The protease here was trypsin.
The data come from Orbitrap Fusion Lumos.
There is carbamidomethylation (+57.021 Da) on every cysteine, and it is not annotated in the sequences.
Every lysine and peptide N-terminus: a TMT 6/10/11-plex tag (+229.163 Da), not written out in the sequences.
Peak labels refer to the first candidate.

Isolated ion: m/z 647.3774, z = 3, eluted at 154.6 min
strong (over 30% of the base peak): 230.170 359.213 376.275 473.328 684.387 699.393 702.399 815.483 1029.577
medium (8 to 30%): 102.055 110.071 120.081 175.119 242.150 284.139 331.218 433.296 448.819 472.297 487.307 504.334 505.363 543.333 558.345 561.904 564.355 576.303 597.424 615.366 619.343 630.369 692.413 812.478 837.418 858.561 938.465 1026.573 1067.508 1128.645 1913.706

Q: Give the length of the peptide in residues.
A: 16 residues long.

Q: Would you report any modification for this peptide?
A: No reportable modification.

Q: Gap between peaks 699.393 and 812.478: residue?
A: The step is 113.085; leucine or isoleucine (L/I) has residue mass 113.084 and matches it.

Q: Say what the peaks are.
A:
m/z 175.119: y1
m/z 699.393: y5
m/z 812.478: y6
m/z 1026.573: y8
m/z 331.218: b1
m/z 487.307: b3
m/z 558.345: b4
m/z 615.366: b5
m/z 702.399: b6
m/z 815.483: b7
m/z 1029.577: b9
m/z 1128.645: b10
m/z 684.387: b6-H2O
m/z 242.150: internal LQ
m/z 284.139: internal PW
m/z 230.170: cleaved tag

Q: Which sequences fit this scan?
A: TVGAGSLVDVLPWLQR
Posterior probability: 99%

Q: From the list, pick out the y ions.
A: y1, y5, y6 and y8.

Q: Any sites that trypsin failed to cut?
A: No site was missed.

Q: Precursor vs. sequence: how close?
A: The calculated m/z equals 647.3771; accordingly, the error equals +0.5 ppm.

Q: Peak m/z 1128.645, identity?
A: Assignment for m/z 1128.645: b10, i.e. the first 10 residues (TVGAGSLVDV), charge 1+.